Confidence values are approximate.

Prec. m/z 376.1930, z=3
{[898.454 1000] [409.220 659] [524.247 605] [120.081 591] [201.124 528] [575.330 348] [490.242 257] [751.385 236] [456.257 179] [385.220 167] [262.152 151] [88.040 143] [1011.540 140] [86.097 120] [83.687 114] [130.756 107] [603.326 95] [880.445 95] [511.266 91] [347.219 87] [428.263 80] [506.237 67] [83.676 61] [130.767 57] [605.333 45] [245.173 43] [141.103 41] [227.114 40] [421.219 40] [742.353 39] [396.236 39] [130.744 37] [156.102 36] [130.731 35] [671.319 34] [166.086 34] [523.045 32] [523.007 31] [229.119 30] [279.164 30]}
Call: DIRAFDSRF
Est. probability: 99%
Modified residues: none; Molecular formula: C50H75N15O15; Matched intensity: 79%; Bonds covered: 7 of 8; Observed mass: 1125.557 Da
Annotation:
- imm L/I, 86.097
- a1, 88.040
- imm F, 120.081
- y1, 166.086
- a2, 201.124
- b2, 229.119
- b3, 385.220
- y3, 409.220
- a4, 428.263
- b4, 456.257
- internal-RAFD, 490.242
- y4-18, 506.237
- y4, 524.247
- a5, 575.330
- b5, 603.326
- y5, 671.319
- y6, 742.353
- y7-18, 880.445
- y7, 898.454
- y8, 1011.540

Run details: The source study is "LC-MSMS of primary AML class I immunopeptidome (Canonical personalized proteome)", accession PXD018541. The sample was sourced from Homo sapiens. The sample: material: xenograft tumor from NSG mouse; clinical group: acute myeloid leukemia; extract: MHC class I peptides. No protease was added before measurement. Mass spectrometer used: Q Exactive HF.